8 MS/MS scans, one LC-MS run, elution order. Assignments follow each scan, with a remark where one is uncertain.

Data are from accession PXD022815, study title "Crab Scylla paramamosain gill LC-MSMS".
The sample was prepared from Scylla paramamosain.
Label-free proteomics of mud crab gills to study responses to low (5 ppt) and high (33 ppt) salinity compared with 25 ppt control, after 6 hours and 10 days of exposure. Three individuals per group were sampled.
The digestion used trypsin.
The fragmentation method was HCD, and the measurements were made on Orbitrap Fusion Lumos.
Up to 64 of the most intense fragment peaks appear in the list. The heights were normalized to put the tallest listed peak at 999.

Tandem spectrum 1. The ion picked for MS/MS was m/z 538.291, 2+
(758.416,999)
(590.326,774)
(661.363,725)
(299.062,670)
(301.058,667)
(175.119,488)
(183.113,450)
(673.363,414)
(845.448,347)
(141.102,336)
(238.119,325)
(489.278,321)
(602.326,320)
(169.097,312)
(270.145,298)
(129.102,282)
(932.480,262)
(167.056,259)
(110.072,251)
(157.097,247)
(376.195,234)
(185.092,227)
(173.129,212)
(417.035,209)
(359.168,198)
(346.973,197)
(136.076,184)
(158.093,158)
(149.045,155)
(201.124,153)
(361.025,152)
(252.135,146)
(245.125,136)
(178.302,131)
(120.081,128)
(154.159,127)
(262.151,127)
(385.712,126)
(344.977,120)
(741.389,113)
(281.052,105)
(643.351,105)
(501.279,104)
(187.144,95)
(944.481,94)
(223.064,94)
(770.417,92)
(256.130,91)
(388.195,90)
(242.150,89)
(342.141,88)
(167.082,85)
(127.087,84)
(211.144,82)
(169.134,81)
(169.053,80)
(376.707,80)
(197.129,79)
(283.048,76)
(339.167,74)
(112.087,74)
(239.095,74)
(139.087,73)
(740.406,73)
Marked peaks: -
Hits: no reliable match

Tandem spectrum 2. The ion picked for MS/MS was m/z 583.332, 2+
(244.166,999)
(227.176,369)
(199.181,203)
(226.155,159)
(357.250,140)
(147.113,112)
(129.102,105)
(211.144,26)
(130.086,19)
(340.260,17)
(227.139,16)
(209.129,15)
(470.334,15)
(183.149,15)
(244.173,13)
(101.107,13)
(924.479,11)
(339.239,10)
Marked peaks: 924.479 = y8, 101.107 = Imm-K
Hits:
1. IKLYSDSLAR: 0.60

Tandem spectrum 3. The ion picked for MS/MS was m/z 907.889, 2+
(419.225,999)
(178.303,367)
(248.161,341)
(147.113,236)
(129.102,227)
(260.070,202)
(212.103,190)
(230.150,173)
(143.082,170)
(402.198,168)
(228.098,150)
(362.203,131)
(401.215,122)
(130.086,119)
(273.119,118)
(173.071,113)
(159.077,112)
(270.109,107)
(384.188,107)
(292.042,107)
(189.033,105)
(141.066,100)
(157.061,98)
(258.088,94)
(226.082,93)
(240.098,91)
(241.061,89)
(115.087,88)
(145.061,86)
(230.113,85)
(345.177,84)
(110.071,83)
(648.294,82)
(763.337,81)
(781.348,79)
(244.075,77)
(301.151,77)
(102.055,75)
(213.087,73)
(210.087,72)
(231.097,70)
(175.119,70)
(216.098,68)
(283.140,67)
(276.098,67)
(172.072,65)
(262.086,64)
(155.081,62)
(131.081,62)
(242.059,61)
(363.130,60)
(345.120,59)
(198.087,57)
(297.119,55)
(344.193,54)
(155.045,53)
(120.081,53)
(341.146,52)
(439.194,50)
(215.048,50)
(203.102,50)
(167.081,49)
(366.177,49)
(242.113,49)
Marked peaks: -
Hits: none found

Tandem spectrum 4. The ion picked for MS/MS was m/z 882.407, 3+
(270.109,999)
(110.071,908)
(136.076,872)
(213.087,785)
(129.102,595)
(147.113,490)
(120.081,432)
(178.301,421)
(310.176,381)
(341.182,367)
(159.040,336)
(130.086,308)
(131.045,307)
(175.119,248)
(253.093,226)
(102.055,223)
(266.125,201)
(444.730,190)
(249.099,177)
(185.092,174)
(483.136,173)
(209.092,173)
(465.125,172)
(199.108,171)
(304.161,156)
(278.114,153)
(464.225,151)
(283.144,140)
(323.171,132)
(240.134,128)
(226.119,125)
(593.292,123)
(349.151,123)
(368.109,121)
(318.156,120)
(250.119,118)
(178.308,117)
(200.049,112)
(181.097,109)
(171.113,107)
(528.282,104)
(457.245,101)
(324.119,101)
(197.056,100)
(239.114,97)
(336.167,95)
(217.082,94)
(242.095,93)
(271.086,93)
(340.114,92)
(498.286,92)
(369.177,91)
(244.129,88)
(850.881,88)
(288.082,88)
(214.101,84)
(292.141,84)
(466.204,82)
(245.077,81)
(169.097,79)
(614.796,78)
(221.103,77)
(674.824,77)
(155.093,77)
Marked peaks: -
Hits: no reliable match

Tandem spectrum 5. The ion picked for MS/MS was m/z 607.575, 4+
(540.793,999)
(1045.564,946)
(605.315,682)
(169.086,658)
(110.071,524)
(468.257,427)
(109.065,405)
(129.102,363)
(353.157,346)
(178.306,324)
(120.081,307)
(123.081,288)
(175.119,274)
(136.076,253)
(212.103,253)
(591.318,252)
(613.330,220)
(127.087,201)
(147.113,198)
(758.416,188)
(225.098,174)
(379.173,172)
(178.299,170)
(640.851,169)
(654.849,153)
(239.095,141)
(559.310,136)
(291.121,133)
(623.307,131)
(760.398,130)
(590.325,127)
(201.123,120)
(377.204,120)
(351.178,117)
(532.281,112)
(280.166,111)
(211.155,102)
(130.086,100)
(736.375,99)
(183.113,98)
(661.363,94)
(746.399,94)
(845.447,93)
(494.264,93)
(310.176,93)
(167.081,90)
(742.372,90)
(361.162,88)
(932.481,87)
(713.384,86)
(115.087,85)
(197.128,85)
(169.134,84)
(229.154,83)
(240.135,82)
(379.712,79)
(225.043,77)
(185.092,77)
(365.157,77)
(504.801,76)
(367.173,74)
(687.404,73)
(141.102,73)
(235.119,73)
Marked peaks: -
Hits: no reliable match

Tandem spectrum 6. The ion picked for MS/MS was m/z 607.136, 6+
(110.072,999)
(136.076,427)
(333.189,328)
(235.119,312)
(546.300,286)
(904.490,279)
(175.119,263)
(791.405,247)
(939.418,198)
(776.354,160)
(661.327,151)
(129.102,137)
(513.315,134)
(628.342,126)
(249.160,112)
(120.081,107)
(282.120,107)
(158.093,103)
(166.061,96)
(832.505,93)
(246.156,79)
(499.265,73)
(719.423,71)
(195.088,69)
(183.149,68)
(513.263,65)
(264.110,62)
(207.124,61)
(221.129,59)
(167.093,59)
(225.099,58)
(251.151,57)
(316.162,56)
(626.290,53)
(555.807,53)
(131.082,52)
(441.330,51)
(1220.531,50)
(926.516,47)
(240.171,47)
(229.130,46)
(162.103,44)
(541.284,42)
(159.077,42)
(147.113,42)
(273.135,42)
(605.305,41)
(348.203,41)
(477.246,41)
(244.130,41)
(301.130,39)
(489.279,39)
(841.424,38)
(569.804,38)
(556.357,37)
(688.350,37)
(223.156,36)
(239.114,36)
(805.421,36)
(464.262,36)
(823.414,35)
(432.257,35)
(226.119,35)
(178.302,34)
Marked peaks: 175.119 = y1, 246.156 = y2, 333.189 = y3, 432.257 = y4, 489.279 = y5, 546.300 = y6, 661.327 = y7, 776.354 = y8, 939.418 = y9, 1220.531 = y12, 904.490 = b7, 569.804 = b9 2+, 158.093 = y1-NH3, 229.130 = y2-NH3, 316.162 = y3-NH3, 249.160 = a2, 131.082 = SA-CO internal, 159.077 = SA internal, 167.093 = GH-CO internal, 195.088 = GH internal, 207.124 = PH-CO internal, 223.156 = HL-CO internal, 225.099 = SH internal, 235.119 = PH internal, 239.114 = HT internal, 244.130 = DK internal, 251.151 = HL internal, 264.110 = SGH-H2O internal, 273.135 = HY-CO internal, 282.120 = SGH internal, 301.130 = HY internal, 348.203 = PHL internal, 477.246 = PHLE internal, 513.315 = DKIR internal, 605.305 = PHLEQ internal, 110.072 = Imm-H, 120.081 = Imm-F, 136.076 = Imm-Y
Hits:
1. IYDKIRDPHLEQLSHTFNPLSGHYDDGGVSAR: 0.90
Intensity explained: 75%
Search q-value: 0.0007
Species: Scylla paramamosain
Residues whose order the peaks leave open: I1-D7, P8-H9, L10-L20, S21-H23

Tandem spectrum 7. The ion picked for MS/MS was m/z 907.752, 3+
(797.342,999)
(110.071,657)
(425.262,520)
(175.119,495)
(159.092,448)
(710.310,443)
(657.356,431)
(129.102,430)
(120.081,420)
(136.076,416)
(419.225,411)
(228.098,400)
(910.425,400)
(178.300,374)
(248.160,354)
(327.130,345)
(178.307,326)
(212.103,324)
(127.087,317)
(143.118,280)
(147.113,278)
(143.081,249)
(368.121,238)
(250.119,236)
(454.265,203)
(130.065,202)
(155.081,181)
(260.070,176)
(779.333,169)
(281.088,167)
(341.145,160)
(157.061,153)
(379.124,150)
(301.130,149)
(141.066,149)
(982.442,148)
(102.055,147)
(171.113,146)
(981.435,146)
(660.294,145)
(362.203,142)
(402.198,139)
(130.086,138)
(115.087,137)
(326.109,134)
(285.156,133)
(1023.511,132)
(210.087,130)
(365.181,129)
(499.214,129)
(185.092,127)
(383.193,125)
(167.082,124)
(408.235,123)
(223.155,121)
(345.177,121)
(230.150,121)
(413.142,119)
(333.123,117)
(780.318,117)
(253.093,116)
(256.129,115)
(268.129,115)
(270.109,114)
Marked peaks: -
Hits: unidentified

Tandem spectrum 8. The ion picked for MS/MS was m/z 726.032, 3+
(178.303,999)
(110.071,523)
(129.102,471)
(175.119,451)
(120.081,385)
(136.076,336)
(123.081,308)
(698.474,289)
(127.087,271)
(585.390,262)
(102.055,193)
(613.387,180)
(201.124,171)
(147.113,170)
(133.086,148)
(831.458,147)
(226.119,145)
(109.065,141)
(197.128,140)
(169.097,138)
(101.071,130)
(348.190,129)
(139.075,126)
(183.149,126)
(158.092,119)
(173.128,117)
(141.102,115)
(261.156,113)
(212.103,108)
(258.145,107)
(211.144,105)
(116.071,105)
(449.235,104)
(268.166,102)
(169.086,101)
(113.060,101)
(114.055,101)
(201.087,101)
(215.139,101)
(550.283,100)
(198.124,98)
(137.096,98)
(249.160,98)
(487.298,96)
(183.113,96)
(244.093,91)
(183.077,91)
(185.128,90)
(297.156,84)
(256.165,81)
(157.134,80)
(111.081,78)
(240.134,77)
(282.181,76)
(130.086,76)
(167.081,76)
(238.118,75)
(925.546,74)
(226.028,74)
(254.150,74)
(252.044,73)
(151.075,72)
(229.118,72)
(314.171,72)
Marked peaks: 147.113 = y1, 261.156 = y3, 348.190 = y4, 449.235 = y5, 550.283 = y6, 831.458 = y9, 114.055 = b1, 201.087 = b2, 314.171 = b3, 129.102 = y1-H2O, 130.086 = y1-NH3, 183.077 = b2-H2O, 101.071 = Imm-Q, 102.055 = Imm-E
Hits:
1. [Acetyl]-ASLTDQLM[Oxidation]AEVQPALTTSGGK: 0.90
Intensity explained: 20%
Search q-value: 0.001
Residues whose order the peaks leave open: T4-Q12, P13-L15